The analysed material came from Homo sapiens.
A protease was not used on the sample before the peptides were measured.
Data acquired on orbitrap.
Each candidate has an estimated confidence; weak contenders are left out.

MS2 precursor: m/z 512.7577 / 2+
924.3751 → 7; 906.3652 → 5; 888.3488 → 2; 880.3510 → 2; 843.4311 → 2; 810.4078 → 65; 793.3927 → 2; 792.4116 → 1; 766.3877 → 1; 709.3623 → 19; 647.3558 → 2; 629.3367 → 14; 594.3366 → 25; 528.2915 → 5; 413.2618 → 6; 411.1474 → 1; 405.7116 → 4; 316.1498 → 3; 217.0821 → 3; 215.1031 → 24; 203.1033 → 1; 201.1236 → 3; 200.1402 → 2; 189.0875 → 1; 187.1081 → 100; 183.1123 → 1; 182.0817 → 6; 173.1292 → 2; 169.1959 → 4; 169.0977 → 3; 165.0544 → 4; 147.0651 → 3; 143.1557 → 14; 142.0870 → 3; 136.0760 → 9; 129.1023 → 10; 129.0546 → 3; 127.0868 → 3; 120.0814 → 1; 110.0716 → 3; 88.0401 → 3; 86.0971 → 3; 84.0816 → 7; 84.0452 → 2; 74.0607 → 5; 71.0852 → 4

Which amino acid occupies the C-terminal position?
That is tyrosine (Y).

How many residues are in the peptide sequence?
Length: 9 residues.

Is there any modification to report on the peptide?
No.

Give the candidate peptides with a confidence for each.
DVTDGRAKY [99%]

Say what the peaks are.
y1	182.0817
y5	594.3366
y6	709.3623
y7	810.4078
y7(2+)	405.7116
b2	215.1031
b3	316.1498
b8	843.4311
y7-17	793.3927
a1	88.0401
a2	187.1081
int(VT-28)	173.1292
int(VT-18)	183.1123
int(TD-28)	189.0875
int(AK)	200.1402
int(VT)	201.1236
int(TD)	217.0821
int(GRAK)	413.2618
immonium T	74.0607
immonium K-17	84.0816
immonium Y	136.0760

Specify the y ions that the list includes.
y1, y5, y6 and y7.

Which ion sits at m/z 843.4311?
The peak at m/z 843.4311 comes from b8, that is, the first 8 residues (DVTDGRAK), charge 1+.

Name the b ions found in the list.
b2, b3 and b8.

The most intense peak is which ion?
The peak at m/z 187.1081 is a2: the first 2 residues (DV), charge 1+, minus CO.